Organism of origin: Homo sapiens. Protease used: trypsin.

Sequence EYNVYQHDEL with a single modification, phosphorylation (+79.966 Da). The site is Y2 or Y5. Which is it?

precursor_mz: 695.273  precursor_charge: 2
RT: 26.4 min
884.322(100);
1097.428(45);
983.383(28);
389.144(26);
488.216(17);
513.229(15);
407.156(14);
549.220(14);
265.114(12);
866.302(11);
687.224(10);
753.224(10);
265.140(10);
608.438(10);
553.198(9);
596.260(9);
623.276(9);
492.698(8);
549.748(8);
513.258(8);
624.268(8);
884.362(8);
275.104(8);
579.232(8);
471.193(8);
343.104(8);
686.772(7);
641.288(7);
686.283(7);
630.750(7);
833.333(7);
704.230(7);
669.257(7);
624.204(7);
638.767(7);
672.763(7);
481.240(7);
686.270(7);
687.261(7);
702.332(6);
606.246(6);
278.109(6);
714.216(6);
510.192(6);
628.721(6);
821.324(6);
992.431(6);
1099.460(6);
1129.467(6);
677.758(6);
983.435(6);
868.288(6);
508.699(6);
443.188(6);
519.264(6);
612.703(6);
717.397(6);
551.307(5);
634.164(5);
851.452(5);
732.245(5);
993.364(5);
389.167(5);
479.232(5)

The site of modification is Y5; the peptide is EYNVY[Phospho]QHDEL. The ions y6 at 884.322, y7 at 983.383 and y8 at 1097.428 fit Y5 and not Y2.

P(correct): 0.99
Assigned peaks:
mz,ion
275.104,b2-H2O
343.104,internal VY[Phospho]
389.144,b3-H2O
407.156,b3
488.216,b4-H2O
510.192,internal QHDE
513.229,y4
549.220,y8++
623.276,y5-H2O
624.268,y5-NH3
630.750,y9++
641.288,y5
686.270,precursor-H2O++
686.772,precursor-H2O++ M+1
866.302,y6-H2O
884.322,y6
983.383,y7
1097.428,y8